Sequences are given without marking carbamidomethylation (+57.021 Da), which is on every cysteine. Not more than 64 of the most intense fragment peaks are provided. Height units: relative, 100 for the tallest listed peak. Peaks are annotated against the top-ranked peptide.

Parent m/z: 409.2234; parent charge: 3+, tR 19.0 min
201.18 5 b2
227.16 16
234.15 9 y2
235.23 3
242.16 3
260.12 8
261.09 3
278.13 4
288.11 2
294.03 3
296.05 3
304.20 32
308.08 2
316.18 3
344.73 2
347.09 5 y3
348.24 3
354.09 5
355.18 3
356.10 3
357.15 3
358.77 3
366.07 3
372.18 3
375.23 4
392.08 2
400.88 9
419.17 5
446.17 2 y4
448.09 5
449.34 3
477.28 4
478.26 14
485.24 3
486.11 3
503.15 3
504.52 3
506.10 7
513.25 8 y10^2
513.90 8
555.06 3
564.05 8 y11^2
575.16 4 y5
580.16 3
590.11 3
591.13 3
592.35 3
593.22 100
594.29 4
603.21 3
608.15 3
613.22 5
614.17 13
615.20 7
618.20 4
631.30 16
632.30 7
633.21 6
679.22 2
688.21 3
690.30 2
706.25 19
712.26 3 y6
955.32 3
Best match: VTAGGQHEVLSK [0.90]
Bonds covered: 7 of 11 | Species: Bacillus subtilis | Precursor neutral mass: 1224.648 Da | Order not fixed by the main ion series: A3-Q6, S11-K12

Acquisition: Sample origin: Bacillus subtilis subsp. subtilis NCIB 3610 = ATCC 6051 = DSM 10. The sample: strain: NCIB 3610; material: pellicle biofilm cells; time: 28 h. Digestion protease: trypsin. Which fragmentation method? HCD. Expect fragment mass errors of up to 0.5 m/z.